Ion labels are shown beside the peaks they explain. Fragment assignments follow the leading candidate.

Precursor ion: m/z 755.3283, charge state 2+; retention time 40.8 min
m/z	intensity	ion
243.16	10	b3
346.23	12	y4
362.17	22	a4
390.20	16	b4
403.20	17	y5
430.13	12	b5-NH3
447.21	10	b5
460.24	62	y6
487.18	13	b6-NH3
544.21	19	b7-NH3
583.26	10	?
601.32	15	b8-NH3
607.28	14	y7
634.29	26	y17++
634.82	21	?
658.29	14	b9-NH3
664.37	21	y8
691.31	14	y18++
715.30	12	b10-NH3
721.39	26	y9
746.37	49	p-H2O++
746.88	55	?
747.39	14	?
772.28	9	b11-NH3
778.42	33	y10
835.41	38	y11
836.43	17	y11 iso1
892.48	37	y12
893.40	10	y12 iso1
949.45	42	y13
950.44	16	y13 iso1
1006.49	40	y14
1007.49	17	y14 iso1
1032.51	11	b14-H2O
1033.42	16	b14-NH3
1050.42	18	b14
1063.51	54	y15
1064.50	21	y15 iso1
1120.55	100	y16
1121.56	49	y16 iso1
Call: AGNFGGGGGGGGGFGGGGGR
Posterior probability: 99%
Mods: none
Molecular formula: C61H88N24O22
Calculated monoisotopic mass: 1508.6505 Da
Explained intensity: 90%
Residues the ladder does not order: A1-G2, G17-R20

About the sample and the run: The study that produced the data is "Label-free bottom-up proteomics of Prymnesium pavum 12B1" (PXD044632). Source organism: Prymnesium parvum. Experimental condition: strain: 12B1; material: lyophilized cell pellet; extract: tryptic peptides (urea/SDS lysate). Digestion was done with trypsin. How were the spectra acquired? On Orbitrap Fusion, using CID. Fragment masses are of low resolution, good to about 0.5 m/z.